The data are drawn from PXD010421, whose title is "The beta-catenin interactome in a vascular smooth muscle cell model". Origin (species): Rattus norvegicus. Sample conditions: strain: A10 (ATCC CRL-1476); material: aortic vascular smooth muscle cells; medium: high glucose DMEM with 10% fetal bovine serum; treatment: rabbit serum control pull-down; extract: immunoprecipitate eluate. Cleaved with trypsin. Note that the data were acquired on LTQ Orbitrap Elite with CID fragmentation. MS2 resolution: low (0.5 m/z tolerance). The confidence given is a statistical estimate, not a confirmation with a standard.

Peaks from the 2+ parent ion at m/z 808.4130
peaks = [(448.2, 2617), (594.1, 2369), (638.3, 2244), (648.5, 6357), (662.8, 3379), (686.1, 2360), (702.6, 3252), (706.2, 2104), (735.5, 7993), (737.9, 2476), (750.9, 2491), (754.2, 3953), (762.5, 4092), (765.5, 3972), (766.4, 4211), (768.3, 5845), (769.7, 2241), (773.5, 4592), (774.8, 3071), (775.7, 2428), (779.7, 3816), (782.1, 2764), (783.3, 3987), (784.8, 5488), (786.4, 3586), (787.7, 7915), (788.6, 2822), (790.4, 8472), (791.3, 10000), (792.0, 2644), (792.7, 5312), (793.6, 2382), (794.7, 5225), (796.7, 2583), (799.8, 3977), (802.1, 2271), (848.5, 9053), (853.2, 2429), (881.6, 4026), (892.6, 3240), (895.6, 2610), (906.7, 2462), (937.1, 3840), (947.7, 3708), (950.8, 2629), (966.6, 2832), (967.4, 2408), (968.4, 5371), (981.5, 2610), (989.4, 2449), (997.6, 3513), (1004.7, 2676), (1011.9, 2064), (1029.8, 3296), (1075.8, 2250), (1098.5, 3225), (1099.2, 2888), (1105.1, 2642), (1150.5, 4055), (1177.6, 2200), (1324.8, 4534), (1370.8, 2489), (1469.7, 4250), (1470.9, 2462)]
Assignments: y4 448.2, y6 +SI 648.5, y7 +S 735.5, y8 +I 848.5, y11 +SEI 1177.6, y12 +F 1324.8, b6 768.3, b7 +I 881.6, b8 +S 968.4, b12 1370.8, b13 +V 1469.7, prec-H2O^2+ 799.8
Proposed sequence: [Carbamidomethyl]-SFFSEIISSISDVK
Match confidence: likely